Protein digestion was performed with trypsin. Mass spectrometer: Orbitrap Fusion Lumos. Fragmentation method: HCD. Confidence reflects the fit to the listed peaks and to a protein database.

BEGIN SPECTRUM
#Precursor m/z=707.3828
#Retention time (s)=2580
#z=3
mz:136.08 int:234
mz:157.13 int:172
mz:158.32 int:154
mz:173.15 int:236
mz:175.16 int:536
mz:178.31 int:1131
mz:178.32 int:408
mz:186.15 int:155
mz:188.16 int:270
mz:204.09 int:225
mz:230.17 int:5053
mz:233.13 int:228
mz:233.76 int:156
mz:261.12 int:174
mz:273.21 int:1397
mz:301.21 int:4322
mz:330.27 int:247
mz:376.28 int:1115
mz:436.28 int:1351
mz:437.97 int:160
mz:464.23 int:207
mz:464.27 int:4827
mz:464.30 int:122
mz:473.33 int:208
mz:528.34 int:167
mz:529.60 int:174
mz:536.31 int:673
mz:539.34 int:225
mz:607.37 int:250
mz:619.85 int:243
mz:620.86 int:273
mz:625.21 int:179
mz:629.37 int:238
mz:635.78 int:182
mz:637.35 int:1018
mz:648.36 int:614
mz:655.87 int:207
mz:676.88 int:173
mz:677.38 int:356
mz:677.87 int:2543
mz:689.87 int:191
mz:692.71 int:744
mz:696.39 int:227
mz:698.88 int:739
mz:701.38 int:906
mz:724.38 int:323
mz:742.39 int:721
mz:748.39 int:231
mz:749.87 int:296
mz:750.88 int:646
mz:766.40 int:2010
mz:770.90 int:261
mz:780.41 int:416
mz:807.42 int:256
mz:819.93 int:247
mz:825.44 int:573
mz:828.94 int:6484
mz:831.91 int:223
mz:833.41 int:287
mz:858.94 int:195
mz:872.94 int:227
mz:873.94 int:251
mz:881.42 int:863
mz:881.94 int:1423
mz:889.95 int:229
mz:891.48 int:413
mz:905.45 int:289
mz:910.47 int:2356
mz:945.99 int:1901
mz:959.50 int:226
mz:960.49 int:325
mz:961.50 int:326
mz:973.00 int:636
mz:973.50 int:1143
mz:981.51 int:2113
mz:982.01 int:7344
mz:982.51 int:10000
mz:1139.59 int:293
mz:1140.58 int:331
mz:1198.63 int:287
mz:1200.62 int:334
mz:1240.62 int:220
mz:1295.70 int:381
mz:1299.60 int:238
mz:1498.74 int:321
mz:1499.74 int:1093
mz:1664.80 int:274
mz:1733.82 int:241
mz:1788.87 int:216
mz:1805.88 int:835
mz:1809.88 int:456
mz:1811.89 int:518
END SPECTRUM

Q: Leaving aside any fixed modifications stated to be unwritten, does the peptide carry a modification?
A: Yes, it carries a TMT 6/10/11-plex tag on the N-terminus, a TMT 6/10/11-plex tag on K7, carbamidomethylation on C11 and a TMT 6/10/11-plex tag on K12.

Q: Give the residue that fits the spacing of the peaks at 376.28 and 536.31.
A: Observed difference: 160.03. Matching residue: cysteine (C) with carbamidomethylation. Residue mass: 160.03.

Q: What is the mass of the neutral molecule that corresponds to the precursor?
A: Applying (m/z − 1.00728) × 3 yields 2119.127 Da.

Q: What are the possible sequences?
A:
1) (tmt)-AYPYTGK(tmt)DETC(cam)K(tmt) (0.99)

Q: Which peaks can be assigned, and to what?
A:
376.28 y1
536.31 y2
637.35 y3
766.40 y4
881.42 y5
619.85 y6^2
1295.70 y7
648.36 y7^2
698.88 y8^2
780.41 y9^2
828.94 y10^2
910.47 y11^2
301.21 b1
464.27 b2
724.38 b4
825.44 b5
677.87 b8^2
742.39 b9^2
872.94 b11^2
748.39 y4-H2O
689.87 y8-H2O^2
819.93 y10-H2O^2
807.42 b5-H2O
273.21 a1
436.28 a2
696.39 a4
701.38 parent-H2O^3
233.13 int(YP-CO)
261.12 int(YP)
891.48 int(PYTGK(tmt)D)
136.08 imm(Y)
230.17 tag ion

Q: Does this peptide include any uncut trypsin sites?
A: Total missed: 1 (after K7).